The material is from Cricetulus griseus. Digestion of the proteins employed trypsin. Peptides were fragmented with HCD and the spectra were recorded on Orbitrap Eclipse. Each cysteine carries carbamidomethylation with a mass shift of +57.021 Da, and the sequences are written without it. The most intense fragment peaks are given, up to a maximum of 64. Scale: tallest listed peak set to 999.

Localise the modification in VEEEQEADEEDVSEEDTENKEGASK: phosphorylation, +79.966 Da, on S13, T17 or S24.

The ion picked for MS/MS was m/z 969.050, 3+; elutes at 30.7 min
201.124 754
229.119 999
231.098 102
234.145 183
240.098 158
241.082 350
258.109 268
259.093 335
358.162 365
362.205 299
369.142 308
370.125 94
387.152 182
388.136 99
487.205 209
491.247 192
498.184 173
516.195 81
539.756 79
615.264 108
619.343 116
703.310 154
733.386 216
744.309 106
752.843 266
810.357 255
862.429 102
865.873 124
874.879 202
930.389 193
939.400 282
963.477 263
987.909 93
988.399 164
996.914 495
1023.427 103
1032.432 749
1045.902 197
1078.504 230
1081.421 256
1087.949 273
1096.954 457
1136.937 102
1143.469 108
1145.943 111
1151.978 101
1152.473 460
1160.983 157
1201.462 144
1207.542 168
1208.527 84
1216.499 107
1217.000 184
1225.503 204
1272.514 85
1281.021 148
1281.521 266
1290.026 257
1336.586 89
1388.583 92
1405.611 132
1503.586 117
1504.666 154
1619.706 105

The modification resides on S13; written in full, VEEEQEADEEDVS(ph)EEDTENKEGASK. There is a fit between y9 at 963.477, y10 at 1078.504 and y11 at 1207.542 and S13, and none between y9 at 963.477, y10 at 1078.504 and y11 at 1207.542 and T17. Checked against y4 at 362.205, y9 at 963.477 and y10 at 1078.504: S13 fits, no fit for S24.

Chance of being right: 0.99
Annotation: 201.124 [a2]; 229.119 [b2]; 231.098 [int. TE]; 234.145 [y2]; 240.098 [int. EQ-H2O]; 241.082 [int. EE-H2O]; 258.109 [int. EQ]; 259.093 [int. EE]; 358.162 [b3]; 362.205 [y4]; 369.142 [int. EEQ-H2O]; 370.125 [int. EEE-H2O]; 387.152 [int. EEQ]; 388.136 [int. EEE]; 487.205 [b4]; 491.247 [y5]; 516.195 [int. EEEQ]; 539.756 [y10++]; 615.264 [b5]; 619.343 [y6]; 703.310 [y13-H3PO4++]; 733.386 [y7]; 744.309 [b6]; 752.843 [y14-H3PO4++]; 810.357 [y15-H3PO4++]; 862.429 [y8]; 874.879 [y16-H3PO4++]; 939.400 [y17-H3PO4++]; 963.477 [y9]; 996.914 [y18-H3PO4++]; 1032.432 [y19-H3PO4++]; 1045.902 [y18++]; 1078.504 [y10]; 1081.421 [y19++]; 1096.954 [y20-H3PO4++]; 1136.937 [y20-H2O++]; 1145.943 [y20++]; 1160.983 [y21-H3PO4++]; 1201.462 [y21-NH3++]; 1207.542 [y11]; 1225.503 [y22-H3PO4++]; 1290.026 [y23-H3PO4++]; 1336.586 [y12]; 1405.611 [y13-H3PO4]; 1503.586 [y13]; 1619.706 [y15-H3PO4]